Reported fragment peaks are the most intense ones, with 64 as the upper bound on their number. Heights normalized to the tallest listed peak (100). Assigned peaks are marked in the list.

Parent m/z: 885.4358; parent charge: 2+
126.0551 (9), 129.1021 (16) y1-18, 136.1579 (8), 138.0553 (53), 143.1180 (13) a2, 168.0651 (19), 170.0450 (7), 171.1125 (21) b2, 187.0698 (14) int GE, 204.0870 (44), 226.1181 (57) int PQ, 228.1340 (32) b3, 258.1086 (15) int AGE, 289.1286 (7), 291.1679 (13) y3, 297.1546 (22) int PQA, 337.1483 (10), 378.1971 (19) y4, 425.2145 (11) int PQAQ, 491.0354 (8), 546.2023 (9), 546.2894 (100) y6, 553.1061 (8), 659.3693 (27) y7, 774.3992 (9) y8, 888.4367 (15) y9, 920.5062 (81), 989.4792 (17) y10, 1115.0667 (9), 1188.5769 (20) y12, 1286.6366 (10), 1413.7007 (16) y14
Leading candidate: VAGEPQAQTNDLPASGSK
Chance of being right: 99%
Other possibilities: none
Elemental formula: C73H120N22O29
Bonds covered: 11 of 17
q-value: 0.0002
Neutral mass: 1768.857 Da
Stretches of unproven order: V1-A2, P5-Q6, A7-Q8, P13-A14, G16-K18

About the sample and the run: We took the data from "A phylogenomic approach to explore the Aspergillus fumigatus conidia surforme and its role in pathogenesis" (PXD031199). Experimental condition: material: conidial surface peptides (trypsin shaving); medium: potato dextrose agar. The digestion used trypsin. Spectra were acquired on Q Exactive HF.